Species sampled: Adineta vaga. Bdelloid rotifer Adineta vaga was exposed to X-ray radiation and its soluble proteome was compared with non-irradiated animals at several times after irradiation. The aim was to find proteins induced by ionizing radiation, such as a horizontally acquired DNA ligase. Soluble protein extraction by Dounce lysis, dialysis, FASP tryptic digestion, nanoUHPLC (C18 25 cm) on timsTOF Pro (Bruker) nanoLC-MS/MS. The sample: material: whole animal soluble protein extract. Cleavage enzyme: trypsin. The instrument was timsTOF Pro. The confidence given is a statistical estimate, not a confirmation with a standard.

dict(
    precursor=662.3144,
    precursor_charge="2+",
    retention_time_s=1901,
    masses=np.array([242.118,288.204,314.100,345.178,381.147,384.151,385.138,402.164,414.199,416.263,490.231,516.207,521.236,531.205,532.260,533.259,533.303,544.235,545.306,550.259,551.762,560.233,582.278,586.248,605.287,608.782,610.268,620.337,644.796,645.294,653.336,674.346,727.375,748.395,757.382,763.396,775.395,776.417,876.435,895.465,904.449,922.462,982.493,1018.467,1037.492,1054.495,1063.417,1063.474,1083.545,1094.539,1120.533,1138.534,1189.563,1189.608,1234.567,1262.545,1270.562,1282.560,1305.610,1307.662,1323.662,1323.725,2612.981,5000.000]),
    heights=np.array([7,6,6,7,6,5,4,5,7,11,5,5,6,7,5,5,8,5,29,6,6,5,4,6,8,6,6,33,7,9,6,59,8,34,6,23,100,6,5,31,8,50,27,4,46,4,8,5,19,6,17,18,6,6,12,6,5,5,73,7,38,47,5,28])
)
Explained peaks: y2 (288.204); b4-H2O (384.151); b4-NH3 (385.138); b4 (402.164); y3 (416.263); y4 (545.306); y5 (674.346); y6-H2O (757.382); y6 (775.395); y7-H2O (904.449); y7 (922.462); y8 (1037.492); y9-H2O (1120.533); y9 (1138.534); y10-H2O (1234.567)
First choice: ANTDFTEEQIR [secure, 99%]
Mods: none
Formula: C55H86N16O22
Monoisotopic mass: 1322.6103 Da
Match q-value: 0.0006
Observed mass: 1322.614 Da
Residues whose order the peaks leave open: A1-N2, I10-R11